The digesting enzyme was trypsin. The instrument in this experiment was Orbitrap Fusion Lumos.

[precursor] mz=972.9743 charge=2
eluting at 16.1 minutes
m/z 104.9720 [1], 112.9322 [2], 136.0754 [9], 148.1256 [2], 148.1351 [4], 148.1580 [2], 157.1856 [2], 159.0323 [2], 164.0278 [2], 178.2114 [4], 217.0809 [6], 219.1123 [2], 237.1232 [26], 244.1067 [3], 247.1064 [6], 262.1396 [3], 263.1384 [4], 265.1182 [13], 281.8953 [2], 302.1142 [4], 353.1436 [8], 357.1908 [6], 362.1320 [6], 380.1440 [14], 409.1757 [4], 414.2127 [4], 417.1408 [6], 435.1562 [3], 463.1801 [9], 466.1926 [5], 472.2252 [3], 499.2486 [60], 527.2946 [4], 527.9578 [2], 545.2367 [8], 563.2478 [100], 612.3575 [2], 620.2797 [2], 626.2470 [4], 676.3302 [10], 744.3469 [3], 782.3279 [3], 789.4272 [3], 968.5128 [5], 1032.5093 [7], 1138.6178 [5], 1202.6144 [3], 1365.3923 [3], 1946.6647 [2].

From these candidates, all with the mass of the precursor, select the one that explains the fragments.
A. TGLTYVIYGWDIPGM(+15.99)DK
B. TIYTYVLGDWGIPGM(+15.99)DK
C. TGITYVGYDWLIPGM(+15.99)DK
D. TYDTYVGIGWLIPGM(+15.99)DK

Option D, TYDTYVGIGWLIPGM(+15.99)DK. The number of matched b and y ions is 6 for A, 5 for B, 6 for C and 10 for D.

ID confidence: 99%
Fragment matches: immonium Y 136.0754 | int. DT 217.0809 | a2 237.1232 | int. GW 244.1067 | b2-H2O 247.1064 | y2 262.1396 | int. YV 263.1384 | b2 265.1182 | int. PGM(+15.99) 302.1142 | int. IGW 357.1908 | b3-H2O 362.1320 | b3 380.1440 | y3 409.1757 | int. GIGW 414.2127 | int. PGM(+15.99)D 417.1408 | b4-H2O 463.1801 | y4 466.1926 | y5-CH4SO 499.2486 | y5-H2O 545.2367 | y5 563.2478 | b5-H2O 626.2470 | y6 676.3302 | b7-H2O 782.3279 | y7 789.4272 | y9-CH4SO 968.5128 | y9 1032.5093 | y11-CH4SO 1138.6178 | y11 1202.6144